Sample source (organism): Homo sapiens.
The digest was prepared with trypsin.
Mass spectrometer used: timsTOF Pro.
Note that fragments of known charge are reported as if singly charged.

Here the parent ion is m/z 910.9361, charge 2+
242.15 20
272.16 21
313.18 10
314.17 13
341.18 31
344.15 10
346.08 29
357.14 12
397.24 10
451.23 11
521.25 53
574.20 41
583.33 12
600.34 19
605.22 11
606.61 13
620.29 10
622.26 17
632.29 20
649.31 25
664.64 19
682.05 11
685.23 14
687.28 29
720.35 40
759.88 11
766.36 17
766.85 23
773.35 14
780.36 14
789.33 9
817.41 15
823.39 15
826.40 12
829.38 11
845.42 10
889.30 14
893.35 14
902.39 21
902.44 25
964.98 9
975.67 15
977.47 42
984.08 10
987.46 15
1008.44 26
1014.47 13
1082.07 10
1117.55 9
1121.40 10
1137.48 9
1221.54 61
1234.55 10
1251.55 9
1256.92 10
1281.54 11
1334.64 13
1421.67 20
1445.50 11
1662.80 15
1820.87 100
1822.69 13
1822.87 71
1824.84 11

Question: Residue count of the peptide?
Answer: The peptide has 17 residues.

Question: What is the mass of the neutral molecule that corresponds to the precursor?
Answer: By the relation M = (m/z − 1.00728) × 2, M is 1819.858 Da.

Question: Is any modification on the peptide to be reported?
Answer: Yes - deamidation on N7.

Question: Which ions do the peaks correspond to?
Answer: 1820.87 is precursor, 1221.54 is y11, 521.25 is y5, 977.47 is y9, 720.35 is y7, 649.31 is y6, 766.85 is y14-NH3^2+, 272.16 is b3, 632.29 is y6-NH3, 1421.67 is y13, 600.34 is b6, 766.36 is y14-H2O^2+, 1662.80 is y15, 823.39 is y15-NH3^2+, 1334.64 is y12, 826.40 is b8-H2O

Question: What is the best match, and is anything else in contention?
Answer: SALQSIN(deam)EWAAQTTDGK
Confidence: 98%
Competing matches: none close

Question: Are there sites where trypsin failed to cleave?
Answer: There are none.

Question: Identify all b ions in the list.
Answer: b3 and b6.

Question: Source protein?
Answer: Serpin H1 (SERPINH1, P50454), residues 168 to 184.